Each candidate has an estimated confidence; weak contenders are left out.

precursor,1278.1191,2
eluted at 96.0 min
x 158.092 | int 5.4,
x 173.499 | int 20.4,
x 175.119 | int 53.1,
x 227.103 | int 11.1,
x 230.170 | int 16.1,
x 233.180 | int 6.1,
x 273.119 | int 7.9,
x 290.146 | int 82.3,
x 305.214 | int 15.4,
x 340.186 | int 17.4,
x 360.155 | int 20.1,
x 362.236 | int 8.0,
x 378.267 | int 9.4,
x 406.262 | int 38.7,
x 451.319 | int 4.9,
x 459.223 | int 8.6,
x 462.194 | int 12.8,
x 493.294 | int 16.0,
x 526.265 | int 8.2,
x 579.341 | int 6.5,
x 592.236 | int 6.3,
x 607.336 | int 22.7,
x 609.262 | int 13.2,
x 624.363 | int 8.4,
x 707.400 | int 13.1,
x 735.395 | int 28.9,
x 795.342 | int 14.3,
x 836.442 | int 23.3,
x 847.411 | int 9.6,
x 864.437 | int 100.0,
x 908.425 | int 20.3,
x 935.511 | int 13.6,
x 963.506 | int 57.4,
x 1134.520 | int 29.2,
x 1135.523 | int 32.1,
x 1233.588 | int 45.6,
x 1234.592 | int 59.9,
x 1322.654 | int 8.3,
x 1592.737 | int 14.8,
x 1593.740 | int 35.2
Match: [+304.2071]-TSNQEVPFDVPELWFGDDR (99%)
Mods: a TMTpro tag on the N-terminus; Monoisotopic mass: 2554.2301 Da; Matched intensity: 89%; Bonds covered: 14 of 18; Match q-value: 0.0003; Organism: Rattus norvegicus; Measured neutral mass: 2554.224 Da
Peaks accounted for: 158.092 -> y1-NH3, 175.119 -> y1, 227.103 -> PE internal, 273.119 -> y2-NH3, 290.146 -> y2, 305.214 -> whole tag, 340.186 -> PEL internal, 360.155 -> PFD internal, 378.267 -> a1, 406.262 -> b1, 459.223 -> VPFD internal, 462.194 -> y4, 493.294 -> b2, 526.265 -> PELW internal, 579.341 -> a3, 592.236 -> y5-NH3, 607.336 -> b3, 609.262 -> y5, 707.400 -> a4, 735.395 -> b4, 795.342 -> y6, 836.442 -> a5, 847.411 -> b5-NH3, 864.437 -> b5, 908.425 -> y7, 935.511 -> a6, 963.506 -> b6, 1134.520 -> y9, 1135.523 -> y9+i, 1233.588 -> y10, 1234.592 -> y10+i, 1322.654 -> b9, 1592.737 -> y13

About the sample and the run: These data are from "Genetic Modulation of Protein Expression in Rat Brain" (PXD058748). organism=Rattus norvegicus. Conditions of this sample: material: whole brain. Proteins were cut into peptides with trypsin. Instrument and fragmentation method: Orbitrap Fusion, HCD.